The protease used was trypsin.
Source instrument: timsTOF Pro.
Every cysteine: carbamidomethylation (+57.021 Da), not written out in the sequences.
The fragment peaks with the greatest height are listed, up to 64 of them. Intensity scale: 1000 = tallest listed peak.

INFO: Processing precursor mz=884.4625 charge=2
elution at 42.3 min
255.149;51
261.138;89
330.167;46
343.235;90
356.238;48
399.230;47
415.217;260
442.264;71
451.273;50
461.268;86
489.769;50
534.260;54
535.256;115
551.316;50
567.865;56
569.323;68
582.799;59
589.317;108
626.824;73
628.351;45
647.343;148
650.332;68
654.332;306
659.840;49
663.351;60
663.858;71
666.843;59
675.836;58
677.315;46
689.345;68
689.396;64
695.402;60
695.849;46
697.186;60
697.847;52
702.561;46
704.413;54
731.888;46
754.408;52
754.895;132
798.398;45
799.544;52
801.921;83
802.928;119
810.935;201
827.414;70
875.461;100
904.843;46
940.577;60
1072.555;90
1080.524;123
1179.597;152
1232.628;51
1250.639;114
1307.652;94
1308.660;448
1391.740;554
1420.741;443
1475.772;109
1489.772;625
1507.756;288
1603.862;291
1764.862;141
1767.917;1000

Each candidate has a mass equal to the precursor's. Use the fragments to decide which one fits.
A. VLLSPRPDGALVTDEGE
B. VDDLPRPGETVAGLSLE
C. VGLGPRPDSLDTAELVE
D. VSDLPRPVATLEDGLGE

B
Counting the matched b and y ions gives 1 for A, 12 for B, 1 for C and 2 for D.

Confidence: very high
Peak annotations: 461.27 (y4); 589.32 (y6); 1072.56 (y11); 663.35 (y13²⁺); 1080.52 (b10); 1179.60 (b11); 1250.64 (b12); 1307.65 (b13); 654.33 (b13²⁺); 1420.74 (b14); 1507.76 (b15); 810.94 (b16²⁺); 330.17 (y3-H2O); 1308.66 (y13-NH3); 1232.63 (b12-H2O); 1489.77 (b15-H2O); 1603.86 (b16-NH3); 801.92 (b16-H2O²⁺); 875.46 (parent-H2O²⁺); 1767.92 (parent); 663.86 (y13²⁺+i)